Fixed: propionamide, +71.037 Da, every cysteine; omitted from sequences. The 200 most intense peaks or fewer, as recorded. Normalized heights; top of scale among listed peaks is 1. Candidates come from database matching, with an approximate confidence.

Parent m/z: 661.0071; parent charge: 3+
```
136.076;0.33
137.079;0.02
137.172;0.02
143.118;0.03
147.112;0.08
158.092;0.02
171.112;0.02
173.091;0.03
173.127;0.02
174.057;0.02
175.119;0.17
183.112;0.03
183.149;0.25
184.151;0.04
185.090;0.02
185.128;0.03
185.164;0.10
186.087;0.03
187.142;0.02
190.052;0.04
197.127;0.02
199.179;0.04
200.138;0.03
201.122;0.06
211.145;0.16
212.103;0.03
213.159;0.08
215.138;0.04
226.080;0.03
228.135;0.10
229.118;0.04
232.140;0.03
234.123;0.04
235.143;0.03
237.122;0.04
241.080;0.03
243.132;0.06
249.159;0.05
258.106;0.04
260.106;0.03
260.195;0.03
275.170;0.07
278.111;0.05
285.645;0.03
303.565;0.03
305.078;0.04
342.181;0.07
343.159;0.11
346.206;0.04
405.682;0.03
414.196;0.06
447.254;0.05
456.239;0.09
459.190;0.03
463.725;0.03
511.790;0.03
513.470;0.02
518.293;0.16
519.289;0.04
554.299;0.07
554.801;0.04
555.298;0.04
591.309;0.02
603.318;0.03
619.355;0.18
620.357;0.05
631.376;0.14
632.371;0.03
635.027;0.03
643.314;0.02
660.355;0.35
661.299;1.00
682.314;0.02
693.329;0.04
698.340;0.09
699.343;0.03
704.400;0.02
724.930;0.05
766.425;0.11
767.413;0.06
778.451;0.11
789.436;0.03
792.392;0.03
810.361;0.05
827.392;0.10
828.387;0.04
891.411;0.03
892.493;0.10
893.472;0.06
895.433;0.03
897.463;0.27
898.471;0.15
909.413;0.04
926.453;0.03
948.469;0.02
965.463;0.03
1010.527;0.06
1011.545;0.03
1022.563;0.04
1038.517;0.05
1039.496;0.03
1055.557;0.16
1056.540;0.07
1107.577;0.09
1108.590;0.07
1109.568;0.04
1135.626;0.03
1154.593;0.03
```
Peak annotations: y1+ +K at 147.112, y3+ +GA at 275.170, y4+ +A at 346.206, y5+ +T at 447.254, y6+ +A at 518.293, y7+ +L at 631.376, y8+ +F at 778.451, y9+ +N at 892.493, y10+ +Y at 1055.557, y11+ +V at 1154.593, b2+ +(fo)-AK at 228.135, b3+ +D at 343.159, b4+ +I at 456.239, b5++ +N at 285.645, b6+ +Q at 698.340, b7+ +E at 827.392, b7++ at 414.196, b8+ +V at 926.453, b8++ at 463.725, y2-NH3+ at 201.122, y10-NH3+ at 1038.517, b7-NH3+ at 810.361, b7-NH3++ at 405.682, b8-NH3+ at 909.413, a2+ at 200.138, imm Y at 136.076, imm Y isotope at 137.079, b6+ isotope at 699.343
Likeliest peptide: (fo)-AKDINQEVYNFLATAGAK
P(correct): 65%
Lower-ranked matches: AK(fo)DINQEVYNFLATAGAK (20%)
Positional isomers that this scan does not fully resolve.

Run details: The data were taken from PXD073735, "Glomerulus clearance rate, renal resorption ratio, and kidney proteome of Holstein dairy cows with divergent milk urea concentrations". Sample organism: Bos taurus. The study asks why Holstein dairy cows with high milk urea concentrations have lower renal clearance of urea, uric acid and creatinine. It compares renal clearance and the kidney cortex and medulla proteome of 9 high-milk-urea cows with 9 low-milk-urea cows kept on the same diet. The sample: strain: German Holstein; material: kidney cortex and medulla; medium: total mixed ration, 15% crude protein. The proteins had been digested by trypsin. Analysis was carried out on Q Exactive HF.